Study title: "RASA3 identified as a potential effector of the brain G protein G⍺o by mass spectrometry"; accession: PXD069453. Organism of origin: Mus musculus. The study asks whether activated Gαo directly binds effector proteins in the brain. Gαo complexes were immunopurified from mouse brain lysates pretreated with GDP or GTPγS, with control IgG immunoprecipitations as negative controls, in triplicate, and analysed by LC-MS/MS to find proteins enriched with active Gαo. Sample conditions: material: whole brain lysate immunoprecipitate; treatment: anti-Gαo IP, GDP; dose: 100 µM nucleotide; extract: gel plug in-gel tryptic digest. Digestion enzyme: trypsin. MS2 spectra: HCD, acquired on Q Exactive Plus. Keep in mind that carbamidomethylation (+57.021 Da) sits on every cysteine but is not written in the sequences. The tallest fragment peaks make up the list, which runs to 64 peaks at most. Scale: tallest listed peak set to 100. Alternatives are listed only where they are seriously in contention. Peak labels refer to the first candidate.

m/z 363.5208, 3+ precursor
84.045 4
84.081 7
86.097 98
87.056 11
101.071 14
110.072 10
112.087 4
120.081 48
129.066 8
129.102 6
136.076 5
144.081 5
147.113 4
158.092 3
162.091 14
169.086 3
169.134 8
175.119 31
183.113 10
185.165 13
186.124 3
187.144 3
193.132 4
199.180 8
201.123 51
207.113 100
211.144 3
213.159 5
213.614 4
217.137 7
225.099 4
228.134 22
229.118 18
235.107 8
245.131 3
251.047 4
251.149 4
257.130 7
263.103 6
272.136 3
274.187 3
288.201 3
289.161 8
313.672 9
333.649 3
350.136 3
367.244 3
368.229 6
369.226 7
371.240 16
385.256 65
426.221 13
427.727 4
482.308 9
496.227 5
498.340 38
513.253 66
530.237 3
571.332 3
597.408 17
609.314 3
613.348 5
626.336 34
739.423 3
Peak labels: 175.119 is y1 +R, 289.161 is y2 +N, 426.221 is y3 +H, 213.614 is y3^2, 513.253 is y4 +S, 257.130 is y4^2, 626.336 is y5 +I, 313.672 is y5^2, 739.423 is y6 +L, 427.727 is y7^2 +D, 235.107 is b2 +SF, 350.136 is b3 +D, 158.092 is y1-NH3, 272.136 is y2-NH3, 496.227 is y4-NH3, 609.314 is y5-NH3, 207.113 is a2, 183.113 is IS-H2O internal, 201.123 is IS internal, 225.099 is SH internal, 229.118 is DL internal, 263.103 is FD internal, 86.097 is L/I immonium, 87.056 is N immonium, 110.072 is H immonium, 112.087 is R-NH3 immonium, 120.081 is F immonium
Candidate: SFDLISHNR
Confidence: 99%
Lower-ranked matches: none
Elemental formula: C47H73N15O15 | Calculated mass: 1087.5411 Da | Precursor error: -0.4 ppm | Matched intensity: 63% | Bond coverage: 7 of 8 | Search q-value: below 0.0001 | Source protein: Arf-GAP with SH3 domain, ANK repeat and PH domain-containing protein 1 (Asap1, Q9QWY8) | Position in protein: 399-407